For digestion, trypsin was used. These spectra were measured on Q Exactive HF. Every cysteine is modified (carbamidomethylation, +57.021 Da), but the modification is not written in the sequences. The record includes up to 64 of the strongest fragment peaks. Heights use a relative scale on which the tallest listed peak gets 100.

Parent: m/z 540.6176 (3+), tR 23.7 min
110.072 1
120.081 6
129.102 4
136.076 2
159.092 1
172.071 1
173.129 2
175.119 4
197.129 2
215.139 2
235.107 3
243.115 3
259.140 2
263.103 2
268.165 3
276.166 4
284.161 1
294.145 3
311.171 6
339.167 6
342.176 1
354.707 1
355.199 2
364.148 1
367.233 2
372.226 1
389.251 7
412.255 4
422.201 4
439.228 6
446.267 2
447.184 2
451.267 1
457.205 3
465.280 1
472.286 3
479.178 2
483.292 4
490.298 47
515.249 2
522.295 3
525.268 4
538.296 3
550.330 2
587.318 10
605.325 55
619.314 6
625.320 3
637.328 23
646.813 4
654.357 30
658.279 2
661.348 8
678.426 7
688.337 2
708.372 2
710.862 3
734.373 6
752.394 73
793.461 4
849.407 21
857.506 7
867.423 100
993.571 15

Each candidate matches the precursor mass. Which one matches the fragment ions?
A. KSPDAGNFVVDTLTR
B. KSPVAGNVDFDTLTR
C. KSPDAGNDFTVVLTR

KSPVAGNVDFDTLTR (B).

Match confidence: near certain
Annotated peaks: 120.081 (F immonium) | 172.071 (internal GN) | 175.119 (y1) | 197.129 (internal PV) | 215.139 (internal TL) | 235.107 (internal DF-CO) | 259.140 (y2-NH3) | 263.103 (internal DF) | 268.165 (internal PVA) | 276.166 (y2) | 284.161 (internal SPV) | 342.176 (internal VAGN) | 355.199 (internal SPVA) | 364.148 (internal FDT) | 372.226 (y3-NH3) | 389.251 (y3) | 412.255 (b4) | 439.228 (internal PVAGN) | 465.280 (b5-H2O) | 472.286 (y4-H2O) | 479.178 (internal DFDT) | 483.292 (b5) | 490.298 (y4) | 538.296 (internal PVAGNV) | 587.318 (y5-H2O) | 605.325 (y5) | 637.328 (b7-NH3) | 654.357 (b7) | 752.394 (y6) | 849.407 (y7-H2O) | 867.423 (y7)
Likely co-fragmented peptide: TSGESYSLDKVIYR (3+, m/z 539.94): 451.267 (y3) | 678.426 (y5) | 793.461 (y6) | 993.571 (y8)